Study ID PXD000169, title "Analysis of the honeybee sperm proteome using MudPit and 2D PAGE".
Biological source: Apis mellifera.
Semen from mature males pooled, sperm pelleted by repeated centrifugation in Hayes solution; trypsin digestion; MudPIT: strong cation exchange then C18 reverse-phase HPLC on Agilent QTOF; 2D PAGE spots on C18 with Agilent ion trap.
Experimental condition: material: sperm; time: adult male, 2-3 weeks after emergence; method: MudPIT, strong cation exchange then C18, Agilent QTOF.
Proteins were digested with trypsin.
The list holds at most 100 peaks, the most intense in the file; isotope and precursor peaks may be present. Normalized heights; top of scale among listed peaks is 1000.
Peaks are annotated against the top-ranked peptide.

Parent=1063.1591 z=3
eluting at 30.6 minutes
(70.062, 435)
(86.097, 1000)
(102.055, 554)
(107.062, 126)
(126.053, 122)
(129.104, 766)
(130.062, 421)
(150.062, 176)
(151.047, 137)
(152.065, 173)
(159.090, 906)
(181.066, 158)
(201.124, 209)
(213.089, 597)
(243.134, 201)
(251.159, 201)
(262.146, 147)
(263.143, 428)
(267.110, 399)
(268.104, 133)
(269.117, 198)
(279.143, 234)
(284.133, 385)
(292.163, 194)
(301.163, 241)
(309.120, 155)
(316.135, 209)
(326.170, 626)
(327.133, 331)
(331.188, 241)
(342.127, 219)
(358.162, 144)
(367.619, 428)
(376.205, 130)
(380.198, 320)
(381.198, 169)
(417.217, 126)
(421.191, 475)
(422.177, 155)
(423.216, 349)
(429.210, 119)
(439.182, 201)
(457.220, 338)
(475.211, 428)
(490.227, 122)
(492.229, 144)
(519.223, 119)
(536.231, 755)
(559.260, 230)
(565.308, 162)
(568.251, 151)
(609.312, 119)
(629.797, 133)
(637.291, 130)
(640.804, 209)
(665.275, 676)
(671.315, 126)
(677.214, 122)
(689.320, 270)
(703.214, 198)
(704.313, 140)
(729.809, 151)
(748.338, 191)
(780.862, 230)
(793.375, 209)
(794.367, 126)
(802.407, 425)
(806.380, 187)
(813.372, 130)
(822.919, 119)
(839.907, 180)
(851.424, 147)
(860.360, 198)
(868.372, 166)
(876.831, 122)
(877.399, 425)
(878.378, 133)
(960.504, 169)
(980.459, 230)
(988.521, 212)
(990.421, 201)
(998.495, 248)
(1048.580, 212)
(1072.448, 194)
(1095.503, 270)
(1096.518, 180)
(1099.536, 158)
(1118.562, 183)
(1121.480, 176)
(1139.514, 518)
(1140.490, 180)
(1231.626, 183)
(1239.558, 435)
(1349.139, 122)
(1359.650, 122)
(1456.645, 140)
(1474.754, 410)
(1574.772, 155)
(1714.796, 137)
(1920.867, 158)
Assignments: 150.06 [y1], 263.14 [y2], 475.21 [y4], 1139.51 [y10], 267.11 [b2], 380.20 [b3], 689.32 [b6], 802.41 [b7], 988.52 [b8], 559.26 [b9(2+)], 1359.65 [b11], 1920.87 [b15], 457.22 [y4-H2O], 1121.48 [y10-H2O], 671.32 [b6-H2O], 1099.54 [b9-H2O], 1456.65 [b12-H2O], 102.06 [a1], 960.50 [a8], 292.16 [int. PPP], 326.17 [int. PDL], 342.13 [int. EDP], 358.16 [int. LED], 429.21 [int. LWE], 439.18 [int. PPED], 536.23 [int. PPPED], 609.31 [int. PPDLW], 665.28 [int. PPPEDE], 86.10 [L/I immonium], 159.09 [W immonium], 381.20 [b3 M+1]
Match: EHLPPDLWELEDPWYKPPPEDEPDLM
Estimated probability: 90%
Other candidates: n/a
PTMs: none
Theoretical neutral mass: 3186.4532 Da
Mass error: +0.7 ppm
Source protein: Protein app1-like (LOC113219250, A0A7M7MU02)
Position in protein: 423-448
Taxon: Apis mellifera
Observed mass: 3186.455 Da
Specificity: one end was not made by the enzyme